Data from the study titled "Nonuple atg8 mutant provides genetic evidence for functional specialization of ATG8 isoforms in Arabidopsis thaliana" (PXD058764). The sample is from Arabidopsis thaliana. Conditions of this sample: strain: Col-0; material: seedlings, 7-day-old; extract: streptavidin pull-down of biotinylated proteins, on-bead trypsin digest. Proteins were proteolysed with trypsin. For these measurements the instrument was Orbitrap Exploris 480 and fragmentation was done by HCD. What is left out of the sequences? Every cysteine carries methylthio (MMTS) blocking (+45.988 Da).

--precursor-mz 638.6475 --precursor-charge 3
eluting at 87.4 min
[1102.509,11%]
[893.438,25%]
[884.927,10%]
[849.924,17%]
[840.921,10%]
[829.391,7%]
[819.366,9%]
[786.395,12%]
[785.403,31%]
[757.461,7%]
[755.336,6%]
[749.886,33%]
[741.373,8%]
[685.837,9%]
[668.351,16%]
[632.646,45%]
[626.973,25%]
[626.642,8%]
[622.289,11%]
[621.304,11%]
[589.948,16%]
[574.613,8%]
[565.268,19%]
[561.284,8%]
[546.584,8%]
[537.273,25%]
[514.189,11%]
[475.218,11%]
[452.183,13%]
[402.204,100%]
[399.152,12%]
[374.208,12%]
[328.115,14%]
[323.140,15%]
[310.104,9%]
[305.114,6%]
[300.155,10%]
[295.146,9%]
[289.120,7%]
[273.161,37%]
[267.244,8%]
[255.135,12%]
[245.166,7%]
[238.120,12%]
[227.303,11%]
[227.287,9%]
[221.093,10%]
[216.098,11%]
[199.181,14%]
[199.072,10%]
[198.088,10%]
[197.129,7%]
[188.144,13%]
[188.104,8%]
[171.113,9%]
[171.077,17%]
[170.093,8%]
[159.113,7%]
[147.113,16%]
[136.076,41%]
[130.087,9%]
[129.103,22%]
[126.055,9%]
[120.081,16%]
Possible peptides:
1. QSEAYANIELLQQQIK + a calcium ion in place of two protons (+37.947 Da) (site open), probability 40%
Measured neutral mass: 1912.921 Da
Matched peaks:
632.646	prec-H2O^3
136.076	Imm-Y
749.886	y12^2
785.403	y13^2
893.438	y15^2
129.103	y1-H2O
849.924	y14^2
147.113	y1
668.351	y11^2
328.115	b3-NH3
399.152	b4-NH3
216.098	b2
884.927	y15-NH3^2
198.088	b2-H2O
840.921	y14-H2O^2
199.072	b2-NH3
130.087	y1-NH3
188.104	a2
741.373	y12-NH3^2
757.461	y6